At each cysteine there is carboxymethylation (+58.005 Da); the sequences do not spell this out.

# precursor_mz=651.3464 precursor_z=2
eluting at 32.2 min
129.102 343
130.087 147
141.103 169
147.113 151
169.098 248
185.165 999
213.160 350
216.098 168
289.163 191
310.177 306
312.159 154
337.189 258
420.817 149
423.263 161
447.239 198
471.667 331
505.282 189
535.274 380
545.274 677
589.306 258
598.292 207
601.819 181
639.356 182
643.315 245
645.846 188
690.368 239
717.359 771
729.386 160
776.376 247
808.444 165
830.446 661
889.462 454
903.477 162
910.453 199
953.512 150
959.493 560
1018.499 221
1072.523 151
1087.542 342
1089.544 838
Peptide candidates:
- VIADNVKDWNK, 99%
Mods: none | Precursor mass error: +0.5 ppm | Observed mass: 1300.678 Da | Order not shown by the fragments: N5-V6, K7-D8, W9-N10
Peak identities:
  185.17 a2+
  1089.54 y9+
  545.27 y9++
  213.16 b2+
  129.10 y1-H2O+
  690.37 y5+
  1018.50 y8+
  447.24 y3+
  601.82 y10++
  903.48 y7+
  147.11 y1+
  1072.52 y9-NH3+
  130.09 y1-NH3+

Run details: The specimen is from Sus scrofa. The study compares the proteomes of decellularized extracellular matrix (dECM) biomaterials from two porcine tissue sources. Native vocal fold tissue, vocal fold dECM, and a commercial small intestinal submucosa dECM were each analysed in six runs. Conditions of this sample: material: vocal fold; treatment: native (not decellularized). The proteins were cleaved with trypsin. Acquisition was done on Orbitrap Fusion.